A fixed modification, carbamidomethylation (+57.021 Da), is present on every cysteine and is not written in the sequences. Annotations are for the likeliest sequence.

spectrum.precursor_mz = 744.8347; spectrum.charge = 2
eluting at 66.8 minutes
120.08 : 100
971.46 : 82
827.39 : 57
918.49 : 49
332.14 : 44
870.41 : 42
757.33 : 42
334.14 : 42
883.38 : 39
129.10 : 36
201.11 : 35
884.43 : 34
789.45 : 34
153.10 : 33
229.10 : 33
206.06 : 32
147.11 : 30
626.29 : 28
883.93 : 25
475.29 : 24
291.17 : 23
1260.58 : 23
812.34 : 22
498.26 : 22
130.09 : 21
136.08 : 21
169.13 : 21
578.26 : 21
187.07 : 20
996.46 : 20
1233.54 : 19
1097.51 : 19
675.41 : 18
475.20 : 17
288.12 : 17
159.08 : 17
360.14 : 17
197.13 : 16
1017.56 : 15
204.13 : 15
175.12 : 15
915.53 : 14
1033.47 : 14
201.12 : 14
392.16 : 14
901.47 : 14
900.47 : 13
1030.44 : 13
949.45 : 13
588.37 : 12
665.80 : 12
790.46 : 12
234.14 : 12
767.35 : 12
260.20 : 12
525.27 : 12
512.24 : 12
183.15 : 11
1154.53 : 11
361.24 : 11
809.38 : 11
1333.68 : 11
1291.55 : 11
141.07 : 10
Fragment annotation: y1 +K at 147.11 | y2 +S at 234.14 | y4 +YD at 512.24 | y7 +GNE at 812.34 | y8 +A at 883.38 | y9 +I at 996.46 | y10 +T at 1097.51 | y11 +Y at 1260.58 | b2 +PM at 229.10 | b3 +Y at 392.16 | y1-H2O at 129.10 | y1-NH3 at 130.09 | y3-NH3 at 332.14 | b4-H2O at 475.20 | a2 at 201.11 | imm. Y at 136.08
Proposed peptides: {"PMYTIAGNEYDSK": "confident"}
Modifications: none | Theoretical neutral mass: 1487.6602 Da | Precursor error: -3.6 ppm | Matched intensity: 26% | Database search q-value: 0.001 | Protein's organism: Segatella baroniae | Termini: one end was not made by the enzyme

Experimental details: The sample was obtained from Segatella baroniae B14. Recorded for this sample: strain: B14; material: cells; medium: M2-B. Peptides were generated by digestion with trypsin. Fragment spectra were generated by HCD and measured on Q Exactive HF.